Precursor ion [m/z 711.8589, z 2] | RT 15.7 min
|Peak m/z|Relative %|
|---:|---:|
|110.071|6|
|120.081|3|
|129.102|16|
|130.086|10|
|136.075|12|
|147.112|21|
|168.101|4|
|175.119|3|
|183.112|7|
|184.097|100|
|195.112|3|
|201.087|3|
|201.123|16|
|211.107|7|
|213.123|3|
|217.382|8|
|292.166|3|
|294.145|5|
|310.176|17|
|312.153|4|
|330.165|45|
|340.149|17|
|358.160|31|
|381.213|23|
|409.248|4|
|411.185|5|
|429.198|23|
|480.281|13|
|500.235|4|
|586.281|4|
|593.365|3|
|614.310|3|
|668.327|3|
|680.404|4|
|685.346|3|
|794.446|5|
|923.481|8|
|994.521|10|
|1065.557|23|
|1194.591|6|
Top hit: K(succ)EAAENSLVAYK
ID confidence: 0.99
Formula: C62H99N15O23
Calculated monoisotopic mass: 1421.7038 Da
Precursor mass error: -0.4 ppm
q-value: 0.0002
Source protein: 14-3-3 protein epsilon (Ywhae, P62259)
Organism: Mus musculus
Neutral mass: 1421.703 Da
Order not shown by the fragments: N6-S7
Interpreted peaks: 129.102 y1-18 | 130.086 y1-17 | 136.075 Y immonium | 147.112 y1 | 201.087 internal EA | 201.123 a1 | 292.166 y2-18 | 310.176 y2 | 330.165 a2 | 340.149 b2-18 | 358.160 b2 | 381.213 y3 | 411.185 b3-18 | 429.198 b3 | 480.281 y4 | 500.235 b4 | 593.365 y5 | 794.446 y7 | 923.481 y8 | 994.521 y9 | 1065.557 y10 | 1194.591 y11

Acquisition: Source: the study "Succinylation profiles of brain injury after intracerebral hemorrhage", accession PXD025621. Sampled organism(s): Mus musculus. Experimental condition: strain: C57BL/6; material: brain tissue; treatment: sham (saline injection); time: 3 days after surgery; extract: succinyllysine-enriched peptides. The proteins had been digested by trypsin. Fragmentation was carried out by HCD, with Q Exactive HF as the instrument.